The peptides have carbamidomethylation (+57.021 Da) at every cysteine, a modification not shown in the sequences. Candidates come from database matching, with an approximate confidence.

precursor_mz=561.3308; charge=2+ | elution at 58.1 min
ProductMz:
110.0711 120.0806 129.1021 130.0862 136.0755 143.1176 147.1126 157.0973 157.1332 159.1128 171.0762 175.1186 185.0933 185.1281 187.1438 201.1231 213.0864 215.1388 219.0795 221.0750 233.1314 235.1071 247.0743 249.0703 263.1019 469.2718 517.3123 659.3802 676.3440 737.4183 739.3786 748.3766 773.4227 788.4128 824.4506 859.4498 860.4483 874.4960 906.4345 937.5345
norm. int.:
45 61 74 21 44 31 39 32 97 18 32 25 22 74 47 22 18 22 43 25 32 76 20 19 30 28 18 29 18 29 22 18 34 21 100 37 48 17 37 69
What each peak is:
147.1126  y1 +K
737.4183  y6
824.4506  y7 +S
937.5345  y8 +L
469.2718  y8^2+
185.1281  b2 +AL
129.1021  y1-H2O
130.0862  y1-NH3
157.1332  a2
136.0755  imm. Y
Possible sequences:
  ALLSALDKYK, 90%
PTMs: none | Elemental formula: C52H88N12O15 | Theoretical neutral mass: 1120.6492 Da | Bond coverage: 4 of 9 | Protein: Sulfate adenylyltransferase subunit 2 (cysD, A0AB37M5P7) | Protein positions: 118-127 | Taxon: Bacteroides intestinalis | Precursor neutral mass: 1120.647 Da | Stretches of unproven order: A1-L2, A5-Y9

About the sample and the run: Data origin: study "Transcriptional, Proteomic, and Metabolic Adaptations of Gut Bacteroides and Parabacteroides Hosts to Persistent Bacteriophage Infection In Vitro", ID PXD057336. enzyme=trypsin. Mass spectrometer Orbitrap Exploris 480, fragmentation HCD.